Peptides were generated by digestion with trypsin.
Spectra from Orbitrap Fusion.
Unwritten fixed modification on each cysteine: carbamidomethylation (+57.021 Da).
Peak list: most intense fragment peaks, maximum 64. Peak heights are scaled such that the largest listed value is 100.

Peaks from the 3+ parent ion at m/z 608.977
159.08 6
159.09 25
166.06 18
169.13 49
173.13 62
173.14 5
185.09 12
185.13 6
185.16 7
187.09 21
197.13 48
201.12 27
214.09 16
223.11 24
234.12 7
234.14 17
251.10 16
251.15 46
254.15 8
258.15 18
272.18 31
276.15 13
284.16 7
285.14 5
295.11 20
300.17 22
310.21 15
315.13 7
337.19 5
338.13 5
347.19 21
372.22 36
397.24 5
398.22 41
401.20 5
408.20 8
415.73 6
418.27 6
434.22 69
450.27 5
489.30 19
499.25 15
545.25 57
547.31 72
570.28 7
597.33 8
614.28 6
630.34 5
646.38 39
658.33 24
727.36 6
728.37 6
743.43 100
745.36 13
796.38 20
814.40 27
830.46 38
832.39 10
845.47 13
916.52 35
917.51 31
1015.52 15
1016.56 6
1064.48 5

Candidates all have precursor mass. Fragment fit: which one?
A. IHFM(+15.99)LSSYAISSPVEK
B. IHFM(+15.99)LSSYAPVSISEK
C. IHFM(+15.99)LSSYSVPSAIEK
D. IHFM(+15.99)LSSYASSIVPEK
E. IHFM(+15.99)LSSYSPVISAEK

The peptide is IHFM(+15.99)LSSYSPVISAEK (E).

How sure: very high, 99%
Assignments: 169.13 is internal PV-CO | 173.13 is internal LS-CO | 185.09 is internal SP | 197.13 is internal PV | 201.12 is internal LS | 223.11 is internal SY-CO | 251.10 is internal SY | 251.15 is b2 | 258.15 is y2-H2O | 276.15 is y2 | 284.16 is internal SPV | 285.14 is internal HF | 295.11 is internal FM(+15.99) | 310.21 is internal PVI | 338.13 is internal SSY | 347.19 is y3 | 372.22 is y7^2 | 397.24 is internal SPVI | 398.22 is b3 | 401.20 is internal ISAE | 415.73 is y8^2 | 434.22 is y4 | 545.25 is b4 | 547.31 is y5 | 630.34 is a5 | 646.38 is y6 | 658.33 is b5 | 727.36 is b6-H2O | 743.43 is y7 | 745.36 is b6 | 814.40 is b7-H2O | 830.46 is y8 | 832.39 is b7 | 1064.48 is b9-H2O